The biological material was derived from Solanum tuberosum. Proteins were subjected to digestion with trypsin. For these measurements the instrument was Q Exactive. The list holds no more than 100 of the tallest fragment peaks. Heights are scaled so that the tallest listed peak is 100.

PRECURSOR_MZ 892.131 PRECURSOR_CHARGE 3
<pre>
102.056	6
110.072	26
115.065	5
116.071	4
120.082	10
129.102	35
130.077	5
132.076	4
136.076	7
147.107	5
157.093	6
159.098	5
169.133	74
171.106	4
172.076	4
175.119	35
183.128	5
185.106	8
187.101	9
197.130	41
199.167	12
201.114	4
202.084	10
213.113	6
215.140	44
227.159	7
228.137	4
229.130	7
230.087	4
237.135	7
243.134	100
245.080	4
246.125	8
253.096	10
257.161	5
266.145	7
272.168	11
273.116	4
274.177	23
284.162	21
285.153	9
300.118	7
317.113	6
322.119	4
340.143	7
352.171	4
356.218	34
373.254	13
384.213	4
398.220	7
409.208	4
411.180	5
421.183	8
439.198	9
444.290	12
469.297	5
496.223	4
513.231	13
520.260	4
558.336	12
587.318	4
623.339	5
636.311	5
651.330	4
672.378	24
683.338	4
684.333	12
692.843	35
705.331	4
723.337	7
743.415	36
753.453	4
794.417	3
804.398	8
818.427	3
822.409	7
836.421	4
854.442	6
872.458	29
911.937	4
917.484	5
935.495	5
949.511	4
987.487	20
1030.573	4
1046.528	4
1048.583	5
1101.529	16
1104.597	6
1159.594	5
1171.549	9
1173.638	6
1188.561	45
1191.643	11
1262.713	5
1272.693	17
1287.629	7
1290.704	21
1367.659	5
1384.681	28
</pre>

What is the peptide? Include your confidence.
{"LEIIGNLVHDSVPVSNDEANNAVVR": "confident"}

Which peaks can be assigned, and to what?
102.056 [imm. E] | 110.072 [imm. H] | 169.133 [int. VP-CO] | 175.119 [y1] | 197.130 [int. VP] | 202.084 [int. SN] | 215.140 [a2] | 237.135 [int. VH] | 243.134 [b2] | 257.161 [y2-NH3] | 284.162 [int. SVP] | 356.218 [b3] | 373.254 [y3] | 444.290 [y4] | 469.297 [b4] | 513.231 [int. PVSND] | 558.336 [y5] | 587.318 [b11-H2O++] | 623.339 [b6-NH3] | 672.378 [y6] | 684.333 [y13-NH3++] | 692.843 [y13++] | 743.415 [y7] | 753.453 [b7] | 854.442 [y8-H2O] | 872.458 [y8] | 911.937 [y17++] | 987.487 [y9] | 1101.529 [y10] | 1104.597 [b10] | 1188.561 [y11] | 1191.643 [b11] | 1262.713 [a12] | 1272.693 [b12-H2O] | 1287.629 [y12] | 1290.704 [b12] | 1367.659 [y13-NH3] | 1384.681 [y13]

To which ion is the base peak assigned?
The peak at m/z 243.134 belongs to b2, i.e. the first 2 residues (LE), charge 1+.